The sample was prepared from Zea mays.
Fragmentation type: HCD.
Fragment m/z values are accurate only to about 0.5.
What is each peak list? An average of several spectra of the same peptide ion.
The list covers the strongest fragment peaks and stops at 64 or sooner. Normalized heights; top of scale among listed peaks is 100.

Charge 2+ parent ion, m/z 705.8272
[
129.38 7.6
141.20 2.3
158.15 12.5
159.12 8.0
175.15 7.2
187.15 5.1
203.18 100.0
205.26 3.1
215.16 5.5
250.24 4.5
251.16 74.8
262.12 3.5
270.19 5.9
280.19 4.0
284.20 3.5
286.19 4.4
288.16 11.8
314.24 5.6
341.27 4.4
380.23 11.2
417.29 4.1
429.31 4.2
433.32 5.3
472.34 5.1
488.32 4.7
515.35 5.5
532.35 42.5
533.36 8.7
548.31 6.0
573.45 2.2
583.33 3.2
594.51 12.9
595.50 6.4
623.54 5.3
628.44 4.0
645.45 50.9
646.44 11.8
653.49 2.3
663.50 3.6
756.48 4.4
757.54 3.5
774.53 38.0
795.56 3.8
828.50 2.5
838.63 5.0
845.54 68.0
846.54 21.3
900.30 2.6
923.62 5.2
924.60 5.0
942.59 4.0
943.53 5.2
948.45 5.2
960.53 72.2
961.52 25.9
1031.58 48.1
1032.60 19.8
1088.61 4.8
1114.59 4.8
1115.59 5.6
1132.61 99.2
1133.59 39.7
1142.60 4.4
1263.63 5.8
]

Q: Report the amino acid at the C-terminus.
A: It is arginine (R).

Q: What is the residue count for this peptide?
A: 12 residues in total.

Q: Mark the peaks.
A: 1132.61: y10, 251.16: a2, 960.53: y8, 845.54: y7, 645.45: y5, 1031.58: y9, 532.35: y4, 1133.59: y10 13C, 774.53: y6, 961.52: y8 13C, 846.54: y7 13C, 1032.60: y9 13C, 158.15: y1-NH3, 646.44: y5 13C, 380.23: b3, 533.36: y4 13C, 159.12: W immonium, 175.15: y1, 548.31: b5-H2O, 1263.63: y11, 1115.59: y10-NH3, 515.35: y4-NH3, 215.16: y2-NH3, 433.32: b4-H2O, 943.53: y8-NH3, 1114.59: y10-H2O, 756.48: y6-H2O, 942.59: y8-H2O, 628.44: y5-NH3, 828.50: y7-NH3

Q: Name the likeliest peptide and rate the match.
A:
1. FMTADAELWNGR | 99%

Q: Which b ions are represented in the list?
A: b3.

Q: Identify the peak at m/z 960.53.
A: Peak at m/z 960.53, assigned y8: the last 8 residues (DAELWNGR), charge 1+.